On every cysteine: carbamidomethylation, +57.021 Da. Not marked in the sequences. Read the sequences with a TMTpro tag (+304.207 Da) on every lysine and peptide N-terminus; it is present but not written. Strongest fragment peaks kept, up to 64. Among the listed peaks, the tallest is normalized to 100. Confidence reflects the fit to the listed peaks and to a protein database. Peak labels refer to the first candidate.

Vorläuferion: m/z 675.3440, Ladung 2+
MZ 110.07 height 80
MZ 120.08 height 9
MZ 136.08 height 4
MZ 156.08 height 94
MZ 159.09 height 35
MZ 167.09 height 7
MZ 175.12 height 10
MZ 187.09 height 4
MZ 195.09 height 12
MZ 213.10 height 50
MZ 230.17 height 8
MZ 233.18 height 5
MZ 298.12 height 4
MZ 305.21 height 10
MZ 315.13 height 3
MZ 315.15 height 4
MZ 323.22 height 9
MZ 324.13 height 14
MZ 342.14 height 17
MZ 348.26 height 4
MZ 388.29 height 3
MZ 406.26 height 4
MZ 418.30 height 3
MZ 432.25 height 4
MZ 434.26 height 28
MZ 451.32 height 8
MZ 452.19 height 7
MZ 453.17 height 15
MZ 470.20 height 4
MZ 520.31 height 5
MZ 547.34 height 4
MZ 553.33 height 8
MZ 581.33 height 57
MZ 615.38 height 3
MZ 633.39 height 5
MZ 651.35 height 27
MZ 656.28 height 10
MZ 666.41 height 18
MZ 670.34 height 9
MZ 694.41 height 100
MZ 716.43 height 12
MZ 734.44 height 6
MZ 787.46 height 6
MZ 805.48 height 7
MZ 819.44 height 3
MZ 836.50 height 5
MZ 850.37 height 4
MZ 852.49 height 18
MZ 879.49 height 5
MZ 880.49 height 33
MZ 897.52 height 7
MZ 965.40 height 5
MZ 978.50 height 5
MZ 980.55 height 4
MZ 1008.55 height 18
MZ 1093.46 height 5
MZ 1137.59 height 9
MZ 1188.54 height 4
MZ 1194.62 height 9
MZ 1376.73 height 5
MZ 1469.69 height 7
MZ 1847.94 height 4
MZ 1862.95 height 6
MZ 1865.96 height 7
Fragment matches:
156.08  y1 +H
213.10  y2 +G
342.14  y3 +E
470.20  y4 +Q
656.28  y5 +W
434.26  b1 +E
581.33  b2 +F
694.41  b3 +L
880.49  b4 +W
1008.55  b5 +Q
1137.59  b6 +E
195.09  y2-18
324.13  y3-18
452.19  y4-18
453.17  y4-17
406.26  a1
553.33  a2
666.41  a3
852.49  a4
980.55  a5
315.13  int(QEG)
315.15  int(WQ)
110.07  immonium H
120.08  immonium F
159.09  immonium W
305.21  tag ion
Peptide call: EFLWQEGH
Conf.: confident, 99%
Theoretical neutral mass: 1348.6736 Da | Error: -0.1 ppm | Explained intensity: 73% | Backbone bonds with an ion: 7 of 7 | Measured neutral mass: 1348.673 Da | Order taken from the database: none

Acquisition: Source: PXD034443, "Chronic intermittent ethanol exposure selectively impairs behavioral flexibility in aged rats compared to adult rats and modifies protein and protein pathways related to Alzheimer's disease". The sample comes from Rattus norvegicus. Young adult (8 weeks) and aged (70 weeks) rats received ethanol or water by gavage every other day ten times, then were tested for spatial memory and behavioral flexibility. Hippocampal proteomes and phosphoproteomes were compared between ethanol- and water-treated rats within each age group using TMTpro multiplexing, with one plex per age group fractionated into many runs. Conditions of this sample: material: hippocampus; time: aged (70 weeks old at start); tmt mix: ethanol gavage and water gavage rats; fraction: 22. The proteins underwent trypsin digestion. Mass spectrometer used: Q Exactive HF.